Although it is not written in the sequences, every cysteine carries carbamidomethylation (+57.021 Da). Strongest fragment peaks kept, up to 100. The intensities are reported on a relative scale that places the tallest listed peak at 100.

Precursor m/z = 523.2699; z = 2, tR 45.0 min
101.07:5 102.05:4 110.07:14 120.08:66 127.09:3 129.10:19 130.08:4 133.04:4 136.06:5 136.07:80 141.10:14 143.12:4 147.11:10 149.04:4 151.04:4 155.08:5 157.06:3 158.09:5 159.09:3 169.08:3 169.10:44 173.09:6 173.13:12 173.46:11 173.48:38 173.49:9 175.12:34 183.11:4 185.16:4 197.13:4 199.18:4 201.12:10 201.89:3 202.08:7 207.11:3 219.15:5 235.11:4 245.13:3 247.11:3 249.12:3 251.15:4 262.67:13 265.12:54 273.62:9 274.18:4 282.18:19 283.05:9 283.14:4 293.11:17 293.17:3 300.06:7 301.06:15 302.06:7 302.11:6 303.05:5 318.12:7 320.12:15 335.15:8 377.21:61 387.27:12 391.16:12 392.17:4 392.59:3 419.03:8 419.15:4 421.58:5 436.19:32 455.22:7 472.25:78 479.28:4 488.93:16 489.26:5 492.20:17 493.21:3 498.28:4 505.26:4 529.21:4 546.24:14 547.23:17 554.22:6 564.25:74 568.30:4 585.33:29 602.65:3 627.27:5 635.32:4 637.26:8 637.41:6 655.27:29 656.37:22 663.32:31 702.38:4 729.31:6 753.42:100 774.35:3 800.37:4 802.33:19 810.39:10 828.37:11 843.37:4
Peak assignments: 175.12 [y1], 472.25 [y4], 585.33 [y5], 293.17 [y5^2+], 656.37 [y6], 753.42 [y7], 377.21 [y7^2+], 293.11 [b2], 158.09 [y1-17], 455.22 [y4-17], 568.30 [y5-17], 265.12 [a2], 282.18 [int PAL], 102.05 [immonium E], 136.07 [immonium Y]
Likeliest peptide: YEPALPAER
Match confidence: 99%
Chemical formula: C47H72N12O15
Monoisotopic mass: 1044.5240 Da
Matched intensity: 38%
Backbone bonds with an ion: 5 of 8
Measured neutral mass: 1044.525 Da

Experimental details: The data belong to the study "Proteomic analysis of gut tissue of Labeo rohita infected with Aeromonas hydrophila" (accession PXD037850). Biological source: Labeo rohita. The sample: material: intestine tissue; treatment: vehicle (PBS injection); time: 48 hours post infection. The proteins underwent trypsin digestion. Spectra were acquired by HCD fragmentation; the instrument was Orbitrap Fusion.